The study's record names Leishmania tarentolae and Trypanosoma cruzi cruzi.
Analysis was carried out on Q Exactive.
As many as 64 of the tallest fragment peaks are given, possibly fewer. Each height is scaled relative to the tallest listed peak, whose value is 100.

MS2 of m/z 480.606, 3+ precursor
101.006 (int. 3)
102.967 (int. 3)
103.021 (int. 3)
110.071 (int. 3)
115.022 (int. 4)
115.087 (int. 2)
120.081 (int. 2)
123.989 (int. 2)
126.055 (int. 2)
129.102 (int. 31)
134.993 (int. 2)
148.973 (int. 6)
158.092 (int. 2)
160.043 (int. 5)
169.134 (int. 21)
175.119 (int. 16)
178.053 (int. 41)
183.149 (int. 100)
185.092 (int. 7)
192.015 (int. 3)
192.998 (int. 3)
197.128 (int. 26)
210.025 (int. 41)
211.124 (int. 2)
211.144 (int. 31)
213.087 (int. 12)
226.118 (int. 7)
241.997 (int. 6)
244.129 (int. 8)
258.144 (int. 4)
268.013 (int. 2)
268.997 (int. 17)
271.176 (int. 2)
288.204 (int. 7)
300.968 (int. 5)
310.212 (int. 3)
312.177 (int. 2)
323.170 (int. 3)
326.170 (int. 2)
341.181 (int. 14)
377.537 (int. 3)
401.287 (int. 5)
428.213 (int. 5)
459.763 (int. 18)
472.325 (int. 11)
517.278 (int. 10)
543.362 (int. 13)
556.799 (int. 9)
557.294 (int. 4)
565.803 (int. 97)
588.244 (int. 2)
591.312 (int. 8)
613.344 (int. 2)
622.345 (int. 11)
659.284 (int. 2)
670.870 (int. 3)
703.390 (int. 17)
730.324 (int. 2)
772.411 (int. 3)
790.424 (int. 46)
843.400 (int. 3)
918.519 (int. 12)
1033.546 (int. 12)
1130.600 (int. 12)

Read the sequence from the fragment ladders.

The precursor is at m/z 480.606, its charge is 3+, and its neutral mass is 1438.796 Da.

y-ion series, C-terminus onward, starting at 19.018 (water plus a proton):
y1 175.119: +156.101 = R
y2 288.204: +113.085 = L/I
y3 401.287: +113.083 = L/I
y4 472.325: +71.038 = A
y5 543.362: +71.037 = A
y6 703.390: +160.028 = C(+57.02)
y7 790.424: +87.034 = S
y8 918.519: +128.095 = K
y9 1033.546: +115.027 = D
y10 1130.600: +97.054 = P
What remains between the final y ion and the whole peptide (MH+)? 309.20 = a stretch of undetermined residues

The b series goes from the N-terminus, and its starting value is a proton (1.007):
b2 197.128: +196.121 = a gap (could be P + V, in either order)
b3 310.212: +113.084 = L/I

Reading, N- to C-terminus: {196.121}LPDKSC[Carbamidomethyl]AALLR (unresolved stretches are given as masses). Mass does not tell L from I, so L stands for either.

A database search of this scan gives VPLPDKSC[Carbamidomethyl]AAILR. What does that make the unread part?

196.121: VP, 196.121 by calculation
Peptide mass: 1438.797 Da (calculated).

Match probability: 99%
Assigned peaks:
183.149: PL-28 internal
565.803: y10^2+
790.424: y7
211.144: PL internal
197.128: b2
169.134: a2
459.763: y8^2+
703.390: y6
175.119: y1
341.181: PDK internal
543.362: y5
1130.600: y10
918.519: y8
1033.546: y9
213.087: PD internal
622.345: y11^2+
472.325: y4
517.278: y9^2+
556.799: y10-18^2+
244.129: DK internal
185.092: PD-28 internal
288.204: y2
428.213: PDKS internal
401.287: y3
557.294: y10-17^2+
310.212: b3
377.537: y10^3+
670.870: y12^2+
772.411: y7-18
326.170: LPD internal
588.244: PDKSC[Carbamidomethyl] internal
659.284: PDKSC[Carbamidomethyl]A internal
271.176: y2-17
613.344: y11-18^2+
158.092: y1-17